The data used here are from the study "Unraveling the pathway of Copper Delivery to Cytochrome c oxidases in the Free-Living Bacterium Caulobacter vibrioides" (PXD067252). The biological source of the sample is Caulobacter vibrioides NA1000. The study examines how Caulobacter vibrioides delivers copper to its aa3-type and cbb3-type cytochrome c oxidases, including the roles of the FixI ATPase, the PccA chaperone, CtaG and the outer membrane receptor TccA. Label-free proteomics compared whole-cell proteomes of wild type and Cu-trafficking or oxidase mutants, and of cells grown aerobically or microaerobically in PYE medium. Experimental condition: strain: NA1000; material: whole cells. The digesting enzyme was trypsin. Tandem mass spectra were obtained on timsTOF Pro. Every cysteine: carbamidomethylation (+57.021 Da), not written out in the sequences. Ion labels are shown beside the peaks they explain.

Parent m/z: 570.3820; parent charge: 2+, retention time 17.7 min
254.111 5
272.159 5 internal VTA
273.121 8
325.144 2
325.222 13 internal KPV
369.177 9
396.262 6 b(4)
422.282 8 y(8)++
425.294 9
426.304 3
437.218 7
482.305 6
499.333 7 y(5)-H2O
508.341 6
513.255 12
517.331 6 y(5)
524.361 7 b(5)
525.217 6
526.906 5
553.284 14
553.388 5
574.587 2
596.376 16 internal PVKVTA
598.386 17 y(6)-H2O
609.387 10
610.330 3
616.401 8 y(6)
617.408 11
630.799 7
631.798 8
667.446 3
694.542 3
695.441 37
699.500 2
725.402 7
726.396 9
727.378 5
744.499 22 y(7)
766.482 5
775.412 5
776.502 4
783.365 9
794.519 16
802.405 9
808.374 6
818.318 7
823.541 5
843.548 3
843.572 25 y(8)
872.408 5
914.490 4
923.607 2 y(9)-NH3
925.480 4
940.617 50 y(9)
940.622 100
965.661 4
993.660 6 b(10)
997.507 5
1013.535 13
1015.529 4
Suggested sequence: AKPVKVTAVVK (confidence 99%)
Monoisotopic mass: 1138.7438 Da
Error: +5.0 ppm
Share of listed intensity explained: 32%
Bonds covered: 6 of 10
Observed mass: 1138.749 Da
Order taken from the database: A1-K2, T7-V10